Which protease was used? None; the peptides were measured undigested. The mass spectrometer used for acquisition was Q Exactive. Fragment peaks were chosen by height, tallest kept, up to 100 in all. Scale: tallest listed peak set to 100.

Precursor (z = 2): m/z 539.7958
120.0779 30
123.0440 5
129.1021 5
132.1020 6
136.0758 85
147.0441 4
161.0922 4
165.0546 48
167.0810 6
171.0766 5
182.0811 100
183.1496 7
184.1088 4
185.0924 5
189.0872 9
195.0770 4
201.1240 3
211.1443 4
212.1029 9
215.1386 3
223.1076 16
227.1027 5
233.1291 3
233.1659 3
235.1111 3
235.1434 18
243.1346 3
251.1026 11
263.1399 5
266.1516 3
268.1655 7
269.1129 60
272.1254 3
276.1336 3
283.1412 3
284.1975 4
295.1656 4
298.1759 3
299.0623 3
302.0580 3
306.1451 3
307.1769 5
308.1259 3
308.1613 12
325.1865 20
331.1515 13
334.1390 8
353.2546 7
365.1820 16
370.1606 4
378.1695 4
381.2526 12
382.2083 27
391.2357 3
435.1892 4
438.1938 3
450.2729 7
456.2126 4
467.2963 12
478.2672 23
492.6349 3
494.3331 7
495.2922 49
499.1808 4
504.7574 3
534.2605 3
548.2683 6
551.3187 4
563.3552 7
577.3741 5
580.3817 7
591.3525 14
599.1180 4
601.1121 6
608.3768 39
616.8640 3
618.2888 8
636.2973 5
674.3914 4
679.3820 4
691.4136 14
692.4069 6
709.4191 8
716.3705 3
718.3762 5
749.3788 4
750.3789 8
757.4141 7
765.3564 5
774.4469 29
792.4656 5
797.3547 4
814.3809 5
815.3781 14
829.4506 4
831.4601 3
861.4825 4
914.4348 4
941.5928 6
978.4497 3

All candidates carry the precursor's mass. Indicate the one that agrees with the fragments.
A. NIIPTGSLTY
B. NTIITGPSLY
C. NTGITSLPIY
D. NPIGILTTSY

Best fit: D
b and y ions matched: 1 for A, 2 for B, 2 for C and 9 for D.

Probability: 99%
Peak assignments: {"182.0811": "y1", "269.1129": "y2", "370.1606": "y3", "212.1029": "b2", "325.1865": "b3", "382.2083": "b4", "495.2922": "b5", "608.3768": "b6", "709.4191": "b7", "251.1026": "y2-18", "195.0770": "b2-17", "307.1769": "b3-18", "308.1613": "b3-17", "365.1820": "b4-17", "478.2672": "b5-17", "591.3525": "b6-17", "691.4136": "b7-18", "792.4656": "b8-18", "184.1088": "a2", "467.2963": "a5", "580.3817": "a6", "161.0922": "TS-28 internal", "171.0766": "TS-18 internal", "183.1496": "PI-28 internal", "189.0872": "TS internal", "211.1443": "PI internal", "215.1386": "LT internal", "268.1655": "PIG internal", "284.1975": "IGI internal", "381.2526": "PIGI internal", "494.3331": "PIGIL internal", "136.0758": "immonium Y"}